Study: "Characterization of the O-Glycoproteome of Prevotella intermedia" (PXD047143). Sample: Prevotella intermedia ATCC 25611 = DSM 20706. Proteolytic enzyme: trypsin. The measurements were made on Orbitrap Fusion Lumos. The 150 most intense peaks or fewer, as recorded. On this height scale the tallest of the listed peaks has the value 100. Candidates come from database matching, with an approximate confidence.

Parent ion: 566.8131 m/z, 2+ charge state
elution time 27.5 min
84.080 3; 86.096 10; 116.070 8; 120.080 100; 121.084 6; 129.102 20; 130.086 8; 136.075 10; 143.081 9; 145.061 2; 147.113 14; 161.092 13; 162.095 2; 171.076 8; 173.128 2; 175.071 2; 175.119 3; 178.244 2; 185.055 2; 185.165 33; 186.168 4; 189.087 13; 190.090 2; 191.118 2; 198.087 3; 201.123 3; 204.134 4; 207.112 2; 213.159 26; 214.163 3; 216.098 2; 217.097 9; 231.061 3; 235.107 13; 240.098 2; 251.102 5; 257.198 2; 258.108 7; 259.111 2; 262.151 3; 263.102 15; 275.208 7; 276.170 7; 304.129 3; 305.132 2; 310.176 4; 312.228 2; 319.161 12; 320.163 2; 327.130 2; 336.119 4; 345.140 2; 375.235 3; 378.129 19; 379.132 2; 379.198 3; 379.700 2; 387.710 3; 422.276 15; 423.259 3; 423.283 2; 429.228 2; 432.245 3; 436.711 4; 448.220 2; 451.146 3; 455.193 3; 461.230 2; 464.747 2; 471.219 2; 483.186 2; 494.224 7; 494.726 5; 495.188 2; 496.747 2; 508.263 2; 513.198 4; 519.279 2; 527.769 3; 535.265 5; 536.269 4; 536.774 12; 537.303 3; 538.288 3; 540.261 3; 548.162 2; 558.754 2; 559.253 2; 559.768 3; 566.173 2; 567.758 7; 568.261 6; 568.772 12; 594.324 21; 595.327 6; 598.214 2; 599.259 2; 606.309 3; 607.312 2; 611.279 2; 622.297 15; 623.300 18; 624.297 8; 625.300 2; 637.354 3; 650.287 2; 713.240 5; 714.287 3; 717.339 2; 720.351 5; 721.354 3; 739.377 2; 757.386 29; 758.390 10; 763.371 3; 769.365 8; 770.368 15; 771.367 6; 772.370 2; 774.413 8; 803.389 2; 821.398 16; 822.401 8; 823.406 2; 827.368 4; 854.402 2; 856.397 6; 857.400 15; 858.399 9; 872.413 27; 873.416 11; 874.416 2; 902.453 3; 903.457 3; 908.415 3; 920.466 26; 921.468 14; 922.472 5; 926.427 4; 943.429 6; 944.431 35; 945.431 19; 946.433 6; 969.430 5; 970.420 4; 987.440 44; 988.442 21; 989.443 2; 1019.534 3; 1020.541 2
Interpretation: IVVTNSSIN[Deamidated]GK - very strong, 99%
PTMs: deamidation on N9; Elemental formula: C48H85N13O18; Precursor mass error: -1.7 ppm; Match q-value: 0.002; Precursor neutral mass: 1131.612 Da; Residues whose order the peaks leave open: none
Fragment matches: 84.080 = immonium K-NH3, 86.096 = immonium L/I, 129.102 = y1-H2O, 130.086 = y1-NH3, 147.113 = y1, 185.165 = a2, 186.168 = a2 isotope, 204.134 = y2, 213.159 = b2, 214.163 = b2 isotope, 312.228 = b3, 319.161 = y3, 320.163 = y3 isotope, 432.245 = y4, 519.279 = y5, 606.309 = y6, 607.312 = y6 isotope, 720.351 = y7, 721.354 = y7 isotope, 803.389 = y8-H2O, 821.398 = y8, 822.401 = y8 isotope, 823.406 = y8 2nd isotope, 902.453 = y9-H2O, 903.457 = y9-H2O isotope, 920.466 = y9, 921.468 = y9 isotope, 922.472 = y9 2nd isotope, 1019.534 = y10, 1020.541 = y10 isotope